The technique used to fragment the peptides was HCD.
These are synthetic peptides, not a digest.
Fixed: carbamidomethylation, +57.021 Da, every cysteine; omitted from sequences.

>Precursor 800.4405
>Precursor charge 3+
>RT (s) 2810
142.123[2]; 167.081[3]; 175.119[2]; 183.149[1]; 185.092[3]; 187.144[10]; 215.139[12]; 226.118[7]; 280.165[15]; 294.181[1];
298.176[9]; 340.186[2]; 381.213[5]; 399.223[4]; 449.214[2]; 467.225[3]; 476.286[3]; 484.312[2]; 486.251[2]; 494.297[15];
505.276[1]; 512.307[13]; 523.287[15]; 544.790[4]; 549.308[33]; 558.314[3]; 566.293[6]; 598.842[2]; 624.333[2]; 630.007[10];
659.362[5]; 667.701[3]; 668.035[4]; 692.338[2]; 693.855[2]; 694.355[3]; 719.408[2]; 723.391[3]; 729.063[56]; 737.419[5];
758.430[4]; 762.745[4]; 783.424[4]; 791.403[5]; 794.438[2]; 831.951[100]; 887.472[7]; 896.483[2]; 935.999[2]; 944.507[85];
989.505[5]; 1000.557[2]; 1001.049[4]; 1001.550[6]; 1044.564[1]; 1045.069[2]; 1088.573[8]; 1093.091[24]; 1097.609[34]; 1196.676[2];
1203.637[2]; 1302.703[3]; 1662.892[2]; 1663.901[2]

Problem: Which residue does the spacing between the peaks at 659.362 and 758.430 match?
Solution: Peak-to-peak difference 99.068; matches valine (V), residue mass 99.068.

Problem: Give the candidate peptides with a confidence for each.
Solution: ITPSLPQPPGSQVPLEVTFHVR
Conf.: confident

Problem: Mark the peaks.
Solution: 175.119 y(1), 558.314 y(4), 659.362 y(5), 758.430 y(6), 887.472 y(7), 1000.557 y(8), 1097.609 y(9), 549.308 y(9)²⁺, 1196.676 y(10), 598.842 y(10)²⁺, 783.424 y(14)²⁺, 1662.892 y(15), 831.951 y(15)²⁺, 944.507 y(17)²⁺, 1001.049 y(18)²⁺, 1044.564 y(19)²⁺, 1093.091 y(20)²⁺, 729.063 y(20)³⁺, 762.745 y(21)³⁺, 215.139 b(2), 399.223 b(4), 512.307 b(5), 737.419 b(7), 1203.637 b(12), 1302.703 b(13), 935.999 y(17)-NH3²⁺, 294.181 b(3)-H2O, 381.213 b(4)-H2O, 494.297 b(5)-H2O, 719.408 b(7)-H2O, 187.144 a(2), 484.312 a(5), 794.438 parent-H2O³⁺, 167.081 int. PS-H2O, 185.092 int. PS, 226.118 int. PQ, 280.165 int. PSL-H2O, 298.176 int. PSL, 340.186 int. PLE, 467.225 int. PPGSQ, 523.287 int. PSLPQ, 566.293 int. PPGSQV, 1001.550 y(18)²⁺ iso1, 1045.069 y(19)²⁺ iso1, 1663.901 y(15) iso1